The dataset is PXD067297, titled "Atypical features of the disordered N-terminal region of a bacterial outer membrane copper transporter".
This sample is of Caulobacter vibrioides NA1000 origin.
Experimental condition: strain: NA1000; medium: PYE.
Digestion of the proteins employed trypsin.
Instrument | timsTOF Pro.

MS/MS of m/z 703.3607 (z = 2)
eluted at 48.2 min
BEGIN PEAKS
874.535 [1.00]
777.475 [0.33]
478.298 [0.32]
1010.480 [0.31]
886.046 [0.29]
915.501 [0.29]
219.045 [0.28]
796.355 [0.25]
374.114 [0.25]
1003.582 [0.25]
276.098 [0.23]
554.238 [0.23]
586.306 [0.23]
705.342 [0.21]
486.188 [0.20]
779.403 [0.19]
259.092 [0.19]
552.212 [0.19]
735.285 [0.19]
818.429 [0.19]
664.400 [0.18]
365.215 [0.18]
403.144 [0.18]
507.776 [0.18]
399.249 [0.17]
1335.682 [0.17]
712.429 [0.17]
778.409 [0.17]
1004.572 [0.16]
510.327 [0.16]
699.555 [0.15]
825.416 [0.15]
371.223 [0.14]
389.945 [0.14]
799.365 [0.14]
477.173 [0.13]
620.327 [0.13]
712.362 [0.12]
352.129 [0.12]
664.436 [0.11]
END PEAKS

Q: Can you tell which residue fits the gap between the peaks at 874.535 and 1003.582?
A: The observed gap, 129.047, agrees with the residue mass of glutamate (E), 129.043.

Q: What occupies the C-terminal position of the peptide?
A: K (lysine).

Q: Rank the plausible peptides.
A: ASDEEPLSVLAFK, probability 0.99

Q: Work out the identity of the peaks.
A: y3 = 365.215; internal-DEE = 374.114; b4 = 403.144; y4 = 478.298; internal-PLSVL = 510.327; y6 = 664.400; y7 = 777.475; y8 = 874.535; y9 = 1003.582

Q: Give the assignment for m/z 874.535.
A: You are looking at y8 at m/z 874.535, which corresponds to the last 8 residues (PLSVLAFK), charge 1+.

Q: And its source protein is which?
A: Elongation factor G (fusA, B8H414), residues 303 to 315.

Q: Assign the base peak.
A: That peak, m/z 874.535, is y8: the last 8 residues (PLSVLAFK), charge 1+.